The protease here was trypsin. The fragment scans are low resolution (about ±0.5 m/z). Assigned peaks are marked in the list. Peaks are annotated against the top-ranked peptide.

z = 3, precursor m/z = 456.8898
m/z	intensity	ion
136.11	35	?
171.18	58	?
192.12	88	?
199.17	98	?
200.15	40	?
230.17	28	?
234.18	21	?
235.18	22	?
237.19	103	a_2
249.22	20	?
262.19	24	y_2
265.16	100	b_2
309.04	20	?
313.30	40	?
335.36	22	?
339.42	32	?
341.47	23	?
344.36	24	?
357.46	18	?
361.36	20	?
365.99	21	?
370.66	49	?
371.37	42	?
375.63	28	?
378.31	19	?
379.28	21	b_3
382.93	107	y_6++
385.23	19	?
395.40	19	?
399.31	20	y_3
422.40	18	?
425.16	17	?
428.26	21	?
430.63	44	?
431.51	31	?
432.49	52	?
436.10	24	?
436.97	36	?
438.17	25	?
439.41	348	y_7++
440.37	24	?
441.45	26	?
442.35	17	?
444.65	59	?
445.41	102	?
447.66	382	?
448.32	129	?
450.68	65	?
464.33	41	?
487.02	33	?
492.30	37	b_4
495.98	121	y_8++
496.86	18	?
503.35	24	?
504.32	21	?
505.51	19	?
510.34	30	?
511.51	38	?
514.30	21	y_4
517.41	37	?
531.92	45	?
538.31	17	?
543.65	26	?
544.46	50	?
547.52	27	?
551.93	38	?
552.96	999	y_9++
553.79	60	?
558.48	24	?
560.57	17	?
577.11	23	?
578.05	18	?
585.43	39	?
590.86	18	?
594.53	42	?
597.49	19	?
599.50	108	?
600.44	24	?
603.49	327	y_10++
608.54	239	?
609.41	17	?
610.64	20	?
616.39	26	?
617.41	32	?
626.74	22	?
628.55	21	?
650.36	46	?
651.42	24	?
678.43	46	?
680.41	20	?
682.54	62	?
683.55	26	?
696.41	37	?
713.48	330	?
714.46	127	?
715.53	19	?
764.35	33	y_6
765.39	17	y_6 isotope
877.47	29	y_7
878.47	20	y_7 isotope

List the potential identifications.
YTNILSYDHSR
Certainty: 0.99

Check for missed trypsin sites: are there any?
Missed cleavages: none.

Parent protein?
Protein-tyrosine-phosphatase (A0A8W8J3A0), residues 2132 to 2142 (not unique: other genes encoding it, 3).

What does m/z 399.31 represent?
Ion y_3 is the peak at m/z 399.31: the last 3 residues (HSR), charge 1+.

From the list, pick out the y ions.
y2, y3, y4, y6, y7, y8, y9 and y10.